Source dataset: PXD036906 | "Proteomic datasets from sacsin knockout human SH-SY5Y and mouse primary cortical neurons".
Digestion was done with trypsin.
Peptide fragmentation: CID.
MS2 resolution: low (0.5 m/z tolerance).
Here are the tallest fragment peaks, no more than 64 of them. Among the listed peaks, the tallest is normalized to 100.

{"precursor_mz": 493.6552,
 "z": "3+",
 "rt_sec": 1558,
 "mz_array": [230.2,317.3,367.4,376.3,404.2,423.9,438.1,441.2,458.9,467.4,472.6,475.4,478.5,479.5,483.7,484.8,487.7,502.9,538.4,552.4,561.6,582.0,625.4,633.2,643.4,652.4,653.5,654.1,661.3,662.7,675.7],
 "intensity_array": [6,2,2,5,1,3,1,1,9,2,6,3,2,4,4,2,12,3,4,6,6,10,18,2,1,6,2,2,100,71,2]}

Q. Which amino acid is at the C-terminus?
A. Lysine, K.

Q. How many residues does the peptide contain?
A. The peptide has 8 residues.

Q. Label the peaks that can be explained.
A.
m/z 423.9: y3++ +LK[TMT6plex]K[TMT6plex]
m/z 502.9: y5++ +SA
m/z 538.4: y6++ +A
m/z 582.0: y7++ +S
m/z 475.4: b3+ +[TMT6plex]-SSA
m/z 552.4: b7++
m/z 487.7: prec-H2O+++

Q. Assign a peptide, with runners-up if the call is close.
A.
#1 [TMT6plex]-SSASALK[TMT6plex]K[TMT6plex], 99%

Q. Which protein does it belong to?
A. Zinc finger protein 638 (Znf638, Q61464), residues 769 to 776 (shared; other genes: 1).

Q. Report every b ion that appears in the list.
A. b3 and b7.

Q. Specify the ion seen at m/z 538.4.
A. Ion y6++ is the peak at m/z 538.4: the last 6 residues (ASALKK), charge 2+.

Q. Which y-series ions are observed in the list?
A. y3, y5, y6 and y7.